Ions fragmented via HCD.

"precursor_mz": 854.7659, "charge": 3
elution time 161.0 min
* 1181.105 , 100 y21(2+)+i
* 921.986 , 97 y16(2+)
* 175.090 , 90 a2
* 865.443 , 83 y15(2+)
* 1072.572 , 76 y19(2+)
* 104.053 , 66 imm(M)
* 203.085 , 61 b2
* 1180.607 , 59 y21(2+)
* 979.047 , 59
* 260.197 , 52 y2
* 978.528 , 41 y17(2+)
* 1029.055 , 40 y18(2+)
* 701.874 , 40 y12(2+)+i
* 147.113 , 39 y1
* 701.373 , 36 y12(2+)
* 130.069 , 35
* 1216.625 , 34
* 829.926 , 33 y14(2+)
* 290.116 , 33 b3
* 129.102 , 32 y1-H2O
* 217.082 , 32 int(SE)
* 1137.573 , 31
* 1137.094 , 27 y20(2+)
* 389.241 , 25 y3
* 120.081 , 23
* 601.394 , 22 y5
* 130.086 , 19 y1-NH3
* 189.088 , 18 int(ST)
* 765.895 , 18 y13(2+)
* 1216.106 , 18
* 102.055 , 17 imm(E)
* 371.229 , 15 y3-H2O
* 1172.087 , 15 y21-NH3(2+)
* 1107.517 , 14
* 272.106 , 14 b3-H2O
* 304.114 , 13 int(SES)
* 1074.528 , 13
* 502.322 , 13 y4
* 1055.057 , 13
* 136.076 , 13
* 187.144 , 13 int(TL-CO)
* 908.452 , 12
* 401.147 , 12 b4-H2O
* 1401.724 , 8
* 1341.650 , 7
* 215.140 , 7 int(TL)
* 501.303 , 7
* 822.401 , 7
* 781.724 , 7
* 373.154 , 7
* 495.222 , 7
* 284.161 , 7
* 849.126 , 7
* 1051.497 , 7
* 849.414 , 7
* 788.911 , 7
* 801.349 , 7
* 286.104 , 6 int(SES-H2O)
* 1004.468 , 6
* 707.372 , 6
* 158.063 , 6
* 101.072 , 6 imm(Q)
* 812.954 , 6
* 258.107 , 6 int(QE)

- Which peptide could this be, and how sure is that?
  MASESTLLAQEPREMTADVIELK, 99%

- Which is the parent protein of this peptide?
  Isoleucine--tRNA ligase, mitochondrial (IARS2, Q9NSE4), residues 935 to 957.

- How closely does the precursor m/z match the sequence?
  m/z (calc) = 854.7645; error = +1.6 ppm.

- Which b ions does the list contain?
  b2 and b3.

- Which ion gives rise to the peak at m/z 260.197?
  The peak at m/z 260.197 is y2: the last 2 residues (LK), charge 1+.